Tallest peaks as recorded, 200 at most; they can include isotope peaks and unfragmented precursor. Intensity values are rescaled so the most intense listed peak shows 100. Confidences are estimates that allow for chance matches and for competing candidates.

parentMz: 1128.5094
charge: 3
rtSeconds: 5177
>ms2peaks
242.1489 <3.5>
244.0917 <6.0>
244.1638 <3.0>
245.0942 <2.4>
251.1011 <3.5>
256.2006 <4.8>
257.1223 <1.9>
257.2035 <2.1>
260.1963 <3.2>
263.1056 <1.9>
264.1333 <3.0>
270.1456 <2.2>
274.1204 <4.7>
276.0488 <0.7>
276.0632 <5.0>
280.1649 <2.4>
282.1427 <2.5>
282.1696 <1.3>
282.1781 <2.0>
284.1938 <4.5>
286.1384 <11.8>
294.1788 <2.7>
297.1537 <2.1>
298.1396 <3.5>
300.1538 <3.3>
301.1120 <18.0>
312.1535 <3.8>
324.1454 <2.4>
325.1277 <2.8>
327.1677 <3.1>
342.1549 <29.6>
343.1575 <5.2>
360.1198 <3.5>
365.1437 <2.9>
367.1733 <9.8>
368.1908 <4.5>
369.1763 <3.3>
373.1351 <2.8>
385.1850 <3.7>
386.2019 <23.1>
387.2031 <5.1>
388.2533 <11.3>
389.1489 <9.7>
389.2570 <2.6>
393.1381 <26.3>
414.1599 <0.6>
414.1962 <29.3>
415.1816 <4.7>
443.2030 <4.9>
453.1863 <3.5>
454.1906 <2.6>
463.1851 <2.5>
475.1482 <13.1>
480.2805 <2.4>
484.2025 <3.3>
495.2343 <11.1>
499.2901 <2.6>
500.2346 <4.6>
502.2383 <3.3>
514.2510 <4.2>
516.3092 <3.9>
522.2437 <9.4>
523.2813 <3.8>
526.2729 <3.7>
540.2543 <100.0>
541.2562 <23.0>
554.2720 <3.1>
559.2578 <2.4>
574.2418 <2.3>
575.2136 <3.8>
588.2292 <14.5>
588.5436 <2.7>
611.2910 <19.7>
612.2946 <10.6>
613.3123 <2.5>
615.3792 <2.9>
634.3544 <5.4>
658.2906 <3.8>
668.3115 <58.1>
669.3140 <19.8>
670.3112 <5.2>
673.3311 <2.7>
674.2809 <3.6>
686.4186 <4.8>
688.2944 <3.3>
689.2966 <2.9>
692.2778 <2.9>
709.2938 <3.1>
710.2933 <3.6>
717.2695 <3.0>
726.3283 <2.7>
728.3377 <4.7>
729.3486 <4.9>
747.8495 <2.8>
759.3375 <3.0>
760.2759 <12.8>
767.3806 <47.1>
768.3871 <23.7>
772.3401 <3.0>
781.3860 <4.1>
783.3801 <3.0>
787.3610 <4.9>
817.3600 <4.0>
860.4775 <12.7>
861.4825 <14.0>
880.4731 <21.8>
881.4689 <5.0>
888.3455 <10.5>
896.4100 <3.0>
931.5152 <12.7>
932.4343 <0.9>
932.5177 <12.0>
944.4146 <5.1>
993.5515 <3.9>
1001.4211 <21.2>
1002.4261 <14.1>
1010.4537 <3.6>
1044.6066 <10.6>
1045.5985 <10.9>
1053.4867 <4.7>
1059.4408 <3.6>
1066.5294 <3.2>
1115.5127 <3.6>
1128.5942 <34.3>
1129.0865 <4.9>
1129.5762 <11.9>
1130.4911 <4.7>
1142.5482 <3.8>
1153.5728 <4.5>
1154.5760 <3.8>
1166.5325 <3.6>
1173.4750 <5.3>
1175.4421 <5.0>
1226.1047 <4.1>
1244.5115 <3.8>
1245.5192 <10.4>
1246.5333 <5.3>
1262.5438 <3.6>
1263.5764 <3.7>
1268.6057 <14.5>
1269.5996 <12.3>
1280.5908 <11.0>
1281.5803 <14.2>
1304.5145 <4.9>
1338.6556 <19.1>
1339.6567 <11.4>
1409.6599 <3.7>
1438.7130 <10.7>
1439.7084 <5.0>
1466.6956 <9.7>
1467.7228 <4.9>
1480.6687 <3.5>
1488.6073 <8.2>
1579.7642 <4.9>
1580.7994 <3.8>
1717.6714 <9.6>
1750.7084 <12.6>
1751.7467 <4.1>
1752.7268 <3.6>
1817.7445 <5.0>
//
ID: AGGDLPM(ox)DDIGDATNEEVEGLDC(cam)LIVGAPTWH
Conf.: 90%
Also possible: AGGDLP(ox)MDDIGDATNEEVEGLDC(cam)LIVGAPTWH (5%)
Too few site-determining ions to place the modification firmly.
Modified residues: oxidation on M7 and carbamidomethylation on C23
Monoisotopic mass: 3382.4970 Da
Explained intensity: 54%
Backbone bonds with an ion: 19 of 31
Protein: Flavodoxin-like domain-containing protein (PTTT1_LOCUS35102, A0A8J9X989)
Position in protein: 60-91
Taxon: Phaeodactylum tricornutum
Neutral mass: 3382.506 Da
Cleavage: one end was not made by the enzyme
Residues the ladder does not order: A1-D4, P6-M7, G11-D12, T14-E17, V18-E19, G20-L21, W31-H32
Identified fragments, taking the likeliest candidate:
  342.15 y2
  443.20 y3
  540.25 y4
  611.29 y5
  668.31 y6
  767.38 y7
  880.47 y8
  993.55 y9
  1153.57 y10
  1268.61 y11
  1438.71 y13
  301.11 b4
  414.20 b5
  658.29 b7
  888.35 b9
  1001.42 b10
  1173.48 b12
  1244.51 b13
  1717.67 b17
  324.15 y2-18
  522.24 y4-18
  386.20 a5
  244.09 internal NE
  245.09 internal PM(ox)
  270.15 internal APT
  274.12 internal C(cam)L
  276.06 internal DC(cam)
  282.14 internal EGL-18
  286.14 internal GDL
  300.15 internal EGL
  327.17 internal GAPT
  343.16 internal GGDL
  360.12 internal PM(ox)D
  367.17 internal PTW-18
  373.14 internal NEE
  385.19 internal PTW
  387.20 internal C(cam)LI
  389.15 internal LDC(cam)
  415.18 internal EVEG
  475.15 internal PM(ox)DD
  588.23 internal PM(ox)DDI
  541.26 y4 M+1
  612.29 y5 M+1
  669.31 y6 M+1
  670.31 y6 M+2
  768.39 y7 M+1
  881.47 y8 M+1
  1002.43 b10 M+1
  1154.58 y10 M+1
  1269.60 y11 M+1
  1439.71 y13 M+1

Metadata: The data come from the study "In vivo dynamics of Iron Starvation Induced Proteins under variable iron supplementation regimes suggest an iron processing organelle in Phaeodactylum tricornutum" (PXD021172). The sample is from Phaeodactylum tricornutum. Conditions of this sample: material: cells. The sample was digested using trypsin. Recorded on Q Exactive Plus.